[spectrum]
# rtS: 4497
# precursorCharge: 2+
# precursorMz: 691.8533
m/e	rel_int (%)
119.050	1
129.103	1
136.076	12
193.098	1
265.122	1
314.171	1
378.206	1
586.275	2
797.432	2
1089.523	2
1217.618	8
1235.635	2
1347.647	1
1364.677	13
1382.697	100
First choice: QRWDEAFRKF
Conf.: high
Modified residues: none
Molecular formula: C64H91N19O16
Monoisotopic mass: 1381.6891 Da
Error: +2.1 ppm
Explained intensity: 76%
Bonds covered: 3 of 9
Source protein: DNA repair nuclease/redox regulator APEX1 (APEX1, P27695)
Residues: 186-195
Taxon: Homo sapiens
Observed mass: 1381.692 Da
Order taken from the database: Q1-D4, E5-R8
Peak annotations: 586.275 -> b4 | 797.432 -> y6 | 1089.523 -> b8 | 1217.618 -> b9 | 1382.697 -> p

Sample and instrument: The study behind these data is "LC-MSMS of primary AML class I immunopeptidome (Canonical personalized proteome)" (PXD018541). The biological source of the sample is Homo sapiens. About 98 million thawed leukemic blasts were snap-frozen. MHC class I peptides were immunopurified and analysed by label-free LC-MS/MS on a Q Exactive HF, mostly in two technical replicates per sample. Sample details: material: xenograft tumor from NSG mouse; clinical group: acute myeloid leukemia; extract: MHC class I peptides. No protease was added before measurement. For these measurements the instrument was Q Exactive HF.